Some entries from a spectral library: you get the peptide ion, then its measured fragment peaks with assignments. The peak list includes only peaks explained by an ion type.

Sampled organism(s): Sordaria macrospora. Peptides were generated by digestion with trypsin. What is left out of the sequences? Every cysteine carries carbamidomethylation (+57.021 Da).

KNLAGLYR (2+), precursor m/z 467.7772
mz 84.081 intensity 100.0 = immonium K-17
mz 86.097 intensity 17.7 = immonium L/I
mz 101.108 intensity 11.9 = a1
mz 112.087 intensity 1.3 = immonium R-17
mz 136.076 intensity 4.6 = immonium Y
mz 158.093 intensity 3.6 = y1-17
mz 175.119 intensity 17.4 = y1
mz 200.140 intensity 4.9 = NL-28 internal
mz 226.118 intensity 13.2 = b2-17
mz 228.135 intensity 4.0 = NL internal
mz 243.146 intensity 6.5 = b2
mz 321.156 intensity 5.1 = y2-17
mz 328.233 intensity 1.4 = a3
mz 338.180 intensity 1.1 = y2
mz 338.219 intensity 4.3 = b3-18
mz 339.203 intensity 3.8 = b3-17
mz 356.231 intensity 3.3 = b3
mz 410.237 intensity 1.2 = b4-17
mz 427.262 intensity 1.6 = b4
mz 451.264 intensity 1.1 = y3
mz 458.774 intensity 1.4 = parent-18^2
mz 459.264 intensity 18.9 = parent-17^2
mz 508.288 intensity 30.7 = y4
mz 562.304 intensity 1.1 = y5-17
mz 579.325 intensity 51.4 = y5
mz 597.373 intensity 1.4 = b6
mz 692.408 intensity 48.8 = y6
mz 789.425 intensity 5.1 = y7-17
mz 806.451 intensity 67.7 = y7
How sure: 99%

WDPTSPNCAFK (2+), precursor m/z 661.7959
mz 120.081 intensity 64.1 = immonium F
mz 129.103 intensity 38.4 = y1-18
mz 130.086 intensity 11.1 = y1-17
mz 147.113 intensity 21.8 = y1
mz 159.092 intensity 46.5 = immonium W
mz 268.131 intensity 24.3 = PTS-18 internal
mz 274.119 intensity 5.6 = a2
mz 286.140 intensity 6.7 = PTS internal
mz 294.181 intensity 11.0 = y2
mz 302.113 intensity 31.3 = b2
mz 511.245 intensity 23.9 = y9^2
mz 525.252 intensity 8.5 = y4
mz 639.290 intensity 4.6 = y5
mz 736.345 intensity 100.0 = y6
mz 823.377 intensity 96.9 = y7
mz 924.424 intensity 57.3 = y8
mz 1021.473 intensity 35.7 = y9
How sure: 99%

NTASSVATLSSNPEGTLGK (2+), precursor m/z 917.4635
mz 129.103 intensity 11.2 = y1-18
mz 147.113 intensity 4.9 = y1
mz 188.103 intensity 11.9 = a2
mz 198.087 intensity 9.4 = b2-18
mz 199.072 intensity 4.6 = b2-17
mz 204.135 intensity 22.3 = y2
mz 216.098 intensity 81.9 = b2
mz 259.140 intensity 3.6 = a3
mz 269.125 intensity 14.3 = b3-18
mz 287.134 intensity 23.3 = b3
mz 317.218 intensity 15.7 = y3
mz 356.157 intensity 8.5 = b4-18
mz 374.168 intensity 14.5 = b4
mz 418.266 intensity 3.7 = y4
mz 443.187 intensity 19.9 = b5-18
mz 475.286 intensity 26.0 = y5
mz 542.255 intensity 30.1 = b6-18
mz 560.269 intensity 9.4 = b6
mz 614.284 intensity 12.8 = b7-17
mz 683.370 intensity 9.4 = y7-18
mz 701.383 intensity 100.0 = y7
mz 714.347 intensity 7.6 = b8-18
mz 715.334 intensity 12.2 = b8-17
mz 798.398 intensity 4.5 = y8-17
mz 815.431 intensity 16.5 = y8
mz 827.417 intensity 7.1 = b9-18
mz 902.457 intensity 25.9 = y9
mz 971.481 intensity 5.4 = y10-18
mz 989.490 intensity 90.5 = y10
mz 1102.574 intensity 34.5 = y11
mz 1185.606 intensity 5.7 = y12-18
mz 1203.628 intensity 68.8 = y12
mz 1274.669 intensity 47.9 = y13
mz 1547.787 intensity 3.9 = y16
How sure: 99%

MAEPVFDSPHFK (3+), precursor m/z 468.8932
mz 102.055 intensity 8.3 = immonium E
mz 104.053 intensity 54.8 = immonium M
mz 110.072 intensity 5.3 = immonium H
mz 120.081 intensity 92.2 = immonium F
mz 129.103 intensity 9.4 = y1-18
mz 130.087 intensity 5.2 = y1-17
mz 147.113 intensity 11.9 = y1
mz 169.133 intensity 66.2 = PV-28 internal
mz 173.092 intensity 10.1 = AE-28 internal
mz 175.090 intensity 56.9 = a2
mz 197.129 intensity 35.9 = PV internal
mz 201.087 intensity 11.4 = AE internal
mz 203.085 intensity 40.4 = b2
mz 209.092 intensity 9.2 = EP-18 internal
mz 227.102 intensity 7.8 = EP internal
mz 235.120 intensity 13.3 = PH internal
mz 263.103 intensity 9.7 = FD internal
mz 264.649 intensity 3.6 = y4^2
mz 294.181 intensity 17.4 = y2
mz 298.140 intensity 4.4 = AEP internal
mz 308.164 intensity 7.7 = y5^2
mz 332.127 intensity 17.8 = b3
mz 429.179 intensity 6.5 = b4
mz 431.240 intensity 25.1 = y3
mz 437.179 intensity 7.3 = DSPH internal
mz 439.212 intensity 5.8 = y7^2
mz 459.223 intensity 9.0 = PVFD internal
mz 528.298 intensity 37.3 = y4
mz 556.254 intensity 7.2 = b10^2
mz 597.310 intensity 6.0 = y5-18
mz 615.325 intensity 38.5 = y5
mz 712.338 intensity 6.0 = y6-18
mz 713.318 intensity 2.9 = y6-17
mz 730.351 intensity 52.1 = y6
mz 859.403 intensity 9.1 = y7-18
mz 877.418 intensity 100.0 = y7
mz 976.494 intensity 23.0 = y8
mz 1073.542 intensity 44.8 = y9
How sure: 99%

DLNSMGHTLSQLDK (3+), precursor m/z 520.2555
mz 110.068 intensity 5.1 = immonium H
mz 129.102 intensity 8.9 = y1-18
mz 130.086 intensity 5.9 = y1-17
mz 147.113 intensity 10.0 = y1
mz 167.093 intensity 1.5 = GH-28 internal
mz 174.087 intensity 3.5 = NS-28 internal
mz 195.088 intensity 3.8 = GH internal
mz 201.123 intensity 100.0 = a2
mz 202.082 intensity 5.8 = NS internal
mz 216.098 intensity 1.3 = SQ internal
mz 229.118 intensity 11.2 = b2
mz 244.129 intensity 1.7 = y2-18
mz 262.140 intensity 10.9 = y2
mz 296.134 intensity 1.4 = GHT internal
mz 333.123 intensity 1.9 = NSM internal
mz 375.223 intensity 4.9 = y3
mz 471.254 intensity 2.8 = y8^2
mz 486.251 intensity 1.3 = y4-17
mz 490.763 intensity 2.5 = y9-18^2
mz 499.765 intensity 2.1 = y9^2
mz 503.280 intensity 1.9 = y4
mz 590.314 intensity 8.9 = y5
mz 599.797 intensity 1.4 = y11-18^2
mz 608.802 intensity 4.7 = y11^2
mz 657.311 intensity 3.4 = y12-17^2
mz 703.398 intensity 8.6 = y6
mz 804.443 intensity 20.5 = y7
mz 923.486 intensity 2.8 = y8-18
mz 941.502 intensity 4.7 = y8
mz 980.514 intensity 1.7 = y9-18
mz 998.526 intensity 12.5 = y9
mz 1129.558 intensity 2.5 = y10
mz 1184.530 intensity 2.1 = b11
mz 1312.612 intensity 7.7 = y12-18
mz 1330.643 intensity 10.1 = y12
How sure: 99%

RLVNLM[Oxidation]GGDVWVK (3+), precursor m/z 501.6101
mz 129.102 intensity 15.4 = y1-18
mz 130.086 intensity 14.0 = y1-17
mz 147.113 intensity 22.6 = y1
mz 159.091 intensity 20.9 = immonium W
mz 200.139 intensity 8.9 = NL-28 internal
mz 228.134 intensity 3.3 = NL internal
mz 230.077 intensity 3.4 = GGD internal
mz 246.181 intensity 12.8 = y2
mz 258.161 intensity 4.3 = VW-28 internal
mz 270.192 intensity 6.6 = b2
mz 286.155 intensity 6.2 = VW internal
mz 329.146 intensity 7.7 = GGDV internal
mz 341.265 intensity 4.0 = a3
mz 369.262 intensity 12.1 = b3
mz 432.259 intensity 16.8 = y3
mz 455.311 intensity 6.4 = a4
mz 480.277 intensity 18.7 = parent-64^3
mz 483.303 intensity 100.0 = b4
mz 531.329 intensity 10.1 = y4
mz 568.392 intensity 38.5 = a5
mz 579.359 intensity 3.4 = b5-17
mz 596.387 intensity 73.4 = b5
mz 646.358 intensity 6.2 = y5
mz 703.376 intensity 7.1 = y6
mz 760.397 intensity 64.3 = y7
mz 843.436 intensity 8.2 = y8-64
mz 907.434 intensity 10.2 = y8
mz 908.495 intensity 6.2 = b9-64
mz 1007.558 intensity 6.7 = b10-64
How sure: 99%